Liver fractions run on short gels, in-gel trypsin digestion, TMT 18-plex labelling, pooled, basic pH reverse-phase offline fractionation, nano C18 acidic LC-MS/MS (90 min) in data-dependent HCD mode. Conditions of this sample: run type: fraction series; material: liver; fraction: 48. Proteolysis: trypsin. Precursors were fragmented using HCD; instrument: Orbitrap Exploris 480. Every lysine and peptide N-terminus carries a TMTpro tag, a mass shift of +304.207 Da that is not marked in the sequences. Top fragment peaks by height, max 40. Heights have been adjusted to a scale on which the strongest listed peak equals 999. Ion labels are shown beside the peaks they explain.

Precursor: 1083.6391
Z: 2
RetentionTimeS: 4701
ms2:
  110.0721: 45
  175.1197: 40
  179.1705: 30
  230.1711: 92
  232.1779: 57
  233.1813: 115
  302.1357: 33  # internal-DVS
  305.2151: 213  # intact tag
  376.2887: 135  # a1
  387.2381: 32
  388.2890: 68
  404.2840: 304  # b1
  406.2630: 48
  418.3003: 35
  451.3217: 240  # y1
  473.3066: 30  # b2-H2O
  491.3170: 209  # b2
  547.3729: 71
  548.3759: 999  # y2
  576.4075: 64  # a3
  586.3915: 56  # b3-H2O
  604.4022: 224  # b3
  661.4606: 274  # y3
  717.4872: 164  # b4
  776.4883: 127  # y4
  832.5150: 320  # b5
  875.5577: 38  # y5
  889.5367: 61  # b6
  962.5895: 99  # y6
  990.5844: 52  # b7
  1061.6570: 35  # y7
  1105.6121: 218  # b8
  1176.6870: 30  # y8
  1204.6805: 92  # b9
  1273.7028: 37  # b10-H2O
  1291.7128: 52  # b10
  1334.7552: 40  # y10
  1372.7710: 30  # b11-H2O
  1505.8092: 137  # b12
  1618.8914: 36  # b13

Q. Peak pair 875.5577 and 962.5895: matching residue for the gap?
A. The residue matching the gap of 87.0318 is serine (S), residue mass 87.0320.

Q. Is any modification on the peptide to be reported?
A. None to report.

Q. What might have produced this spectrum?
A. VSLLDGTDVSVDLPK
How sure: 99%
Other candidates: none in contention

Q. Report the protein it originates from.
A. Band 4.1-like protein 5 (Epb41l5, Q8BGS1), residues 47 to 61.

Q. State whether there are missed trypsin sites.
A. No, none.

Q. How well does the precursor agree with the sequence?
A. The computed m/z is 1083.6293; the error is therefore +9.0 ppm.

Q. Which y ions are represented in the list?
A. y1, y2, y3, y4, y5, y6, y7, y8 and y10.